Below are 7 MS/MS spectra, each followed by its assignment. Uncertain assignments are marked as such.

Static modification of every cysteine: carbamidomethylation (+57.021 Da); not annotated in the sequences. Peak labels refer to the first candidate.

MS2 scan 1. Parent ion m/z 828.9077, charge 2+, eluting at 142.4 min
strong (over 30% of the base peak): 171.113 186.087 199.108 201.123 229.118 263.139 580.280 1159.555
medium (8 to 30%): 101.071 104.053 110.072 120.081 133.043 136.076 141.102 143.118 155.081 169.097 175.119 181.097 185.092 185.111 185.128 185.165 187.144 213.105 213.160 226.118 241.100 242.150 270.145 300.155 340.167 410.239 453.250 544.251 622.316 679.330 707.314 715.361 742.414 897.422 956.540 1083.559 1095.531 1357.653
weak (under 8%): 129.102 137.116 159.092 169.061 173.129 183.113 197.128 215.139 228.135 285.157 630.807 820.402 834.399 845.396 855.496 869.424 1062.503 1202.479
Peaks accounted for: [(263.14, "y2"), (544.25, "y5"), (707.31, "y6"), (820.40, "y7"), (1062.50, "y10"), (1159.56, "y11"), (580.28, "y11++"), (630.81, "y12++"), (1357.65, "y13"), (679.33, "y13++"), (229.12, "b2"), (300.16, "b3"), (201.12, "a2"), (141.10, "int. AP-CO"), (155.08, "int. PG"), (169.10, "int. AP"), (171.11, "int. PT-CO"), (181.10, "int. PT-H2O"), (185.13, "int. LA"), (186.09, "int. AN"), (199.11, "int. PT"), (226.12, "int. PGA"), (228.14, "int. NL"), (270.15, "int. APT"), (110.07, "imm(H)"), (120.08, "imm(F)"), (136.08, "imm(Y)")]
ID: DLAPTPGANLYGSHPF
Probability: 99%
Runners-up: nothing close
From protein: Lysosomal alpha-glucosidase (GAA, P10253)
Residues: 282-297

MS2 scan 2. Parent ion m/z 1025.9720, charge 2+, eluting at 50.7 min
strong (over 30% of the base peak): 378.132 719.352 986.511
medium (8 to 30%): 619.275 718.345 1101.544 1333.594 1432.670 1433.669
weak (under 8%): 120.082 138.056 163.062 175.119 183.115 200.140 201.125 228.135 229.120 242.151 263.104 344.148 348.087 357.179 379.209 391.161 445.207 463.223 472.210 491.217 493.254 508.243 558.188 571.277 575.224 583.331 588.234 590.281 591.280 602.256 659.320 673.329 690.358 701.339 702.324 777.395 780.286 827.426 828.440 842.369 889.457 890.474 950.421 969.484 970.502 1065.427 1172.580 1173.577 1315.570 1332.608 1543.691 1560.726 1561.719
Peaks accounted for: [(175.12, "y1"), (379.21, "y3"), (493.25, "y4"), (719.35, "y6"), (889.46, "y8"), (986.51, "y9"), (1101.54, "y10"), (1172.58, "y11"), (1332.61, "y12"), (1560.73, "y14"), (263.10, "b2"), (378.13, "b3"), (491.22, "b4"), (1065.43, "b9"), (701.34, "y6-H2O"), (702.32, "y6-NH3"), (969.48, "y9-NH3"), (1543.69, "y14-NH3"), (1315.57, "b12-NH3"), (463.22, "a4"), (201.13, "int. DL-CO"), (229.12, "int. DL"), (344.15, "int. DDL"), (120.08, "imm(F)"), (1173.58, "y11 13C")]
ID: FDDLQ(deam)VCADPGIPENGFR
Probability: 90%
Runners-up: FDDLQVCADPGIPENGFR picked at isotope +1 (prob. 10%)
The extra dalton could be deamidation or an isotope peak.
From protein: Sushi domain-containing protein 4 (SUSD4, Q5VX71)
Residues: 51-68

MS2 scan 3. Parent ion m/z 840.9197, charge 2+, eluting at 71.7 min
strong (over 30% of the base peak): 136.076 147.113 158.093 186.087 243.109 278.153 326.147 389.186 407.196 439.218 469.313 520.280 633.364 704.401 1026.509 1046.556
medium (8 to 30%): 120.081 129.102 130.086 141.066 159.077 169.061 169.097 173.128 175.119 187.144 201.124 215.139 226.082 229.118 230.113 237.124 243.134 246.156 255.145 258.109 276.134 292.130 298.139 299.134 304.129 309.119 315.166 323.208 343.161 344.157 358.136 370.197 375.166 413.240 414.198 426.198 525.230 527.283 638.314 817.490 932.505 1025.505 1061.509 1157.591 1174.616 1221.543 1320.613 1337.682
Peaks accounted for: [(147.11, "y1"), (278.15, "y2"), (407.20, "y3"), (520.28, "y4"), (633.36, "y5"), (704.40, "y6"), (817.49, "y7"), (932.51, "y8"), (1046.56, "y9"), (1174.62, "y10"), (1337.68, "y11"), (186.09, "b2"), (243.11, "b3"), (344.16, "b4"), (129.10, "y1-H2O"), (130.09, "y1-NH3"), (389.19, "y3-H2O"), (1157.59, "y10-NH3"), (169.06, "b2-NH3"), (226.08, "b3-NH3"), (326.15, "b4-H2O"), (158.09, "a2"), (141.07, "int. GT-H2O"), (159.08, "int. GT"), (201.12, "int. DI-CO"), (215.14, "int. IE-CO"), (229.12, "int. DI"), (230.11, "int. AGT"), (243.13, "int. IE"), (292.13, "int. YQ"), (343.16, "int. NDI"), (358.14, "int. QND"), (413.24, "int. DIAL"), (414.20, "int. NDIA"), (136.08, "imm(Y)")]
ID: NAGTYQNDIALIEMK
Probability: 99%
Runners-up: nothing close
From protein: Complement factor I (CFI, P05156)
Residues: 422-436

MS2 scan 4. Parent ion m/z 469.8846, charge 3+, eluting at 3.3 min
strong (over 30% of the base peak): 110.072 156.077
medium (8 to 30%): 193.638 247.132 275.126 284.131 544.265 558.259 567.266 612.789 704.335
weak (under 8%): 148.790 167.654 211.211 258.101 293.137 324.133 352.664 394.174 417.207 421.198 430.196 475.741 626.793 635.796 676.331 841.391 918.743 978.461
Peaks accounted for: [(156.08, "y1"), (293.14, "y2"), (430.20, "y3"), (567.27, "b5"), (284.13, "b5++"), (704.34, "b6"), (352.66, "b6++"), (841.39, "b7"), (421.20, "b7++"), (558.26, "b9++"), (626.79, "b10++"), (275.13, "b5-H2O++"), (676.33, "a6"), (110.07, "imm(H)")]
ID: GHRSQ(deam)HHHHHH
Probability: 70%
Runners-up: GHRSQHHHHHH picked at isotope +1 (prob. 20%)
The extra dalton could be deamidation or an isotope peak.

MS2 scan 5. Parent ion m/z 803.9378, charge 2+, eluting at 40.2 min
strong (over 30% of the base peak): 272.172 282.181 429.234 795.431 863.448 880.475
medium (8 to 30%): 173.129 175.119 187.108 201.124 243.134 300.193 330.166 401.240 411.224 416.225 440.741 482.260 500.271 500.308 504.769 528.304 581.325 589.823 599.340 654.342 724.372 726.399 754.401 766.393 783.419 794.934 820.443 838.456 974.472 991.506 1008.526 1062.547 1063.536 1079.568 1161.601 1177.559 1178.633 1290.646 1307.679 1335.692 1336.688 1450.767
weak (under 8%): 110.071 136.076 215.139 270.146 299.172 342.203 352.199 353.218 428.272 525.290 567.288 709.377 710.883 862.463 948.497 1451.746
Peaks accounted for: [(175.12, "y1"), (272.17, "y2"), (428.27, "y3"), (726.40, "y6"), (783.42, "y7"), (880.48, "y8"), (440.74, "y8++"), (1008.53, "y9"), (504.77, "y9++"), (1079.57, "y10"), (1178.63, "y11"), (589.82, "y11++"), (1307.68, "y12"), (654.34, "y12++"), (710.88, "y13++"), (754.40, "y14++"), (187.11, "b2"), (300.19, "b3"), (429.23, "b4"), (528.30, "b5"), (599.34, "b6"), (1335.69, "b13"), (525.29, "y4-NH3"), (766.39, "y7-NH3"), (862.46, "y8-H2O"), (991.51, "y9-NH3"), (1062.55, "y10-NH3"), (1290.65, "y12-NH3"), (282.18, "b3-H2O"), (411.22, "b4-H2O"), (581.33, "b6-H2O"), (709.38, "b7-H2O"), (863.45, "b9-H2O"), (1161.60, "b12-H2O"), (401.24, "a4"), (500.31, "a5"), (794.93, "p-H2O++"), (795.43, "p-NH3++"), (173.13, "int. SL-CO"), (201.12, "int. SL"), (215.14, "int. LE-CO"), (243.13, "int. LE"), (299.17, "int. VAQ"), (330.17, "int. SLE"), (342.20, "int. LEV"), (1336.69, "b13 13C")]
ID: VSLEVAQPGPSNRPR
Probability: 99%
Runners-up: nothing close
From protein: Basement membrane-specific heparan sulfate proteoglycan core protein (HSPG2, P98160)
Residues: 1509-1523

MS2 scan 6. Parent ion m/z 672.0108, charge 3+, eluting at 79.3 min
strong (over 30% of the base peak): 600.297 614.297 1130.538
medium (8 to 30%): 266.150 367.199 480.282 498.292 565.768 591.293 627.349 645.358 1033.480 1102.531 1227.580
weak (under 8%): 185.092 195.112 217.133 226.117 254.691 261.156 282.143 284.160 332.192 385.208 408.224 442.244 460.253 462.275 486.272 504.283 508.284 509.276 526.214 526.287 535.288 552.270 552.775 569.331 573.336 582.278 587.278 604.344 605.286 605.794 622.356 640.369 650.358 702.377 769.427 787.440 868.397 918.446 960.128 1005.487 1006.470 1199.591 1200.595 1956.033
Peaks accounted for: [(261.16, "y2"), (332.19, "y3"), (460.25, "y4"), (573.34, "y5"), (702.38, "y6"), (918.45, "y8"), (1005.49, "y9"), (1102.53, "y10"), (1199.59, "y11"), (600.30, "y11++"), (442.24, "y4-H2O"), (591.29, "y11-H2O++"), (650.36, "b6-H2O"), (226.12, "a2"), (282.14, "int. PPS"), (1200.60, "y11 13C")]
ID: (ac)-NPTVTLFPPSSEELQANK
Probability: 99%
Runners-up: nothing close

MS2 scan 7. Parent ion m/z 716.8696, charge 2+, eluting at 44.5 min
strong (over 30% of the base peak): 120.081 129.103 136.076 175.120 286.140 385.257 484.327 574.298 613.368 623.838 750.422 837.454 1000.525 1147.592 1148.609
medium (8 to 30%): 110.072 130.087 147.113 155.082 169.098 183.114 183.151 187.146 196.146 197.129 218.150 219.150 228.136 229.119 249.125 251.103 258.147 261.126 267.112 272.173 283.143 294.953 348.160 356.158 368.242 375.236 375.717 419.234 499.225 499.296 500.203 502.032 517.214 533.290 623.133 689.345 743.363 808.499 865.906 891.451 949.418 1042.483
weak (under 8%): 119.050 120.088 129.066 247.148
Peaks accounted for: [(175.12, "y1"), (385.26, "y3"), (484.33, "y4"), (613.37, "y5"), (750.42, "y6"), (375.72, "y6++"), (837.45, "y7"), (419.23, "y7++"), (1000.53, "y8"), (1147.59, "y9"), (574.30, "y9++"), (623.84, "y10++"), (286.14, "b3"), (949.42, "b8"), (258.15, "a3"), (197.13, "int. VP"), (229.12, "int. EV"), (251.10, "int. YS"), (267.11, "int. HE"), (110.07, "imm(H)"), (120.08, "imm(F)"), (136.08, "imm(Y)")]
ID: ADVFYSHEVPLR
Probability: 99%
Runners-up: nothing close
From protein: UDP-glucose:glycoprotein glucosyltransferase 2 (UGGT2, Q9NYU1)
Residues: 503-514

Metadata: Derived from Homo sapiens. Fragmentation: HCD.